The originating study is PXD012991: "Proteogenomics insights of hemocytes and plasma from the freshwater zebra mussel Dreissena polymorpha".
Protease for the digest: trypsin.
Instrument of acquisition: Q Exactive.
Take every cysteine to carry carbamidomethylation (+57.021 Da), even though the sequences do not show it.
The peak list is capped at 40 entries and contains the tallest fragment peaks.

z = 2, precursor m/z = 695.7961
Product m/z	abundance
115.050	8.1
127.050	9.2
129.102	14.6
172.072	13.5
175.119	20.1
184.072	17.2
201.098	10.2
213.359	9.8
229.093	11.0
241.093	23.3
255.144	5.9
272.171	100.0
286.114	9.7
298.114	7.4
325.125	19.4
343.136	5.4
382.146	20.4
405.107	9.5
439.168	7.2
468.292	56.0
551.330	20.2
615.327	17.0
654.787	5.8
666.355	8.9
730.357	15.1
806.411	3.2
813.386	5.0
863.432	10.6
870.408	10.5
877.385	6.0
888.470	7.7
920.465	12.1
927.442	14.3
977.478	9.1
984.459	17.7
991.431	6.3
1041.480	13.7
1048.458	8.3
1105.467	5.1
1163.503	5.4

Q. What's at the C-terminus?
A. R, arginine.

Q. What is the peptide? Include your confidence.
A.
1. GGGGGGGGGM[Oxidation]DM[Oxidation]PVPR - near certain, 99%

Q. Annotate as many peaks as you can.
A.
- 272.17: y2
- 468.29: y4
- 382.15: b7-H2O
- 551.33: y5-CH4SO
- 175.12: y1
- 325.13: b6-H2O
- 984.46: y10-CH4SO
- 615.33: y5
- 730.36: y6
- 1041.48: y11-CH4SO
- 172.07: b3
- 229.09: b4
- 870.41: y8-CH4SO
- 201.10: a4
- 286.11: b5
- 666.36: y6-CH4SO
- 1048.46: y10
- 115.05: b2
- 439.17: b8-H2O
- 991.43: y9
- 877.39: y7
- 255.14: y2-NH3
- 343.14: b6
- 1105.47: y11
- 813.39: y7-CH4SO